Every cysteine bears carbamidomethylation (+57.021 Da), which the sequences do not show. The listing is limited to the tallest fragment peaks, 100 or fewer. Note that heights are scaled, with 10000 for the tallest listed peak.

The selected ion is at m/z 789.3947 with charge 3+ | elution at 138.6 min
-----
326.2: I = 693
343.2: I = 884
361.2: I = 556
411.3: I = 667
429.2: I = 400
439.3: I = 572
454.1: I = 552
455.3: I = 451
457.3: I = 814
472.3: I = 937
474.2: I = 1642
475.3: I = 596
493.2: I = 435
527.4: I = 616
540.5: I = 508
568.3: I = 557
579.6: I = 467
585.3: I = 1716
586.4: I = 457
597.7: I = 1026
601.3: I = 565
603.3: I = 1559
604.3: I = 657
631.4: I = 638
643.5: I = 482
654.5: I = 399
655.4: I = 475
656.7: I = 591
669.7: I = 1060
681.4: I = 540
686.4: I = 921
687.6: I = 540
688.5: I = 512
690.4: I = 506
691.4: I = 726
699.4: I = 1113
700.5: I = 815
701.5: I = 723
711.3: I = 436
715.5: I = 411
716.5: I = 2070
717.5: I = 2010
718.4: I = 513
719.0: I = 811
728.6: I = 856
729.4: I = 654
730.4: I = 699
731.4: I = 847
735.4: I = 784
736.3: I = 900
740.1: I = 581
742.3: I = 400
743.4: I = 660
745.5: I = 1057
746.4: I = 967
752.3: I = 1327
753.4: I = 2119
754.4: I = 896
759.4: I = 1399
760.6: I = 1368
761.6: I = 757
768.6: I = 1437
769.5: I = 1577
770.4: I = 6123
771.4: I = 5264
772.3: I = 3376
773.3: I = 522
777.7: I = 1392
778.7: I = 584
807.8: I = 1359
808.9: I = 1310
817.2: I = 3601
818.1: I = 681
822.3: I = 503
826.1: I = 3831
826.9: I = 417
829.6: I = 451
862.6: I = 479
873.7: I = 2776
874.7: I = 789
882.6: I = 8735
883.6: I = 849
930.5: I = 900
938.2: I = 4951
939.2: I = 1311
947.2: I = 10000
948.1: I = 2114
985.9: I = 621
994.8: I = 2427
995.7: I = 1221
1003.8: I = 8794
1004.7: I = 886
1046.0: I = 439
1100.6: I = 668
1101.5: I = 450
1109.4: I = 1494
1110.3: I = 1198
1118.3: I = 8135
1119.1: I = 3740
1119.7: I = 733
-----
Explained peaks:
- 361.2: y3
- 474.2: y4
- 603.3: y5
- 716.5: y6
- 829.6: y7
- 930.5: y8
- 1119.1: y19++
- 472.3: b4
- 601.3: b5
- 597.7: b10++
- 719.0: b12++
- 769.5: b13++
- 826.1: b14++
- 882.6: b15++
- 947.2: b16++
- 1003.8: b17++
- 1118.3: b19++
- 343.2: y3-H2O
- 457.3: y4-NH3
- 585.3: y5-H2O
- 817.2: b14-H2O++
- 938.2: b16-H2O++
- 475.3: y4 M+1
- 586.4: y5-H2O M+1
- 604.3: y5 M+1
Putative IDs:
* EENVEIHQTLDQTLLELNN[+0.9840]L (55%)
* EENVEIHQTLDQTLLELN[+0.9840]NL (40%)
Observed mass: 2365.162 Da

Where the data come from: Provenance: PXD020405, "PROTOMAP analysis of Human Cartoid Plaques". The biological source of the sample is Homo sapiens. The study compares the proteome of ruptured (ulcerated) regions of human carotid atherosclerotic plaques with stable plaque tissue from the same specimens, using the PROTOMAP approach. Recorded for this sample: material: carotid atherosclerotic plaque tissue; clinical group: carotid atherosclerosis; method: SDS-PAGE in-gel tryptic digest, label-free LC-MS/MS; fraction: gel band 14. Digestion protease: trypsin. The data were collected using CID fragmentation. Fragment m/z values are accurate only to about 0.5.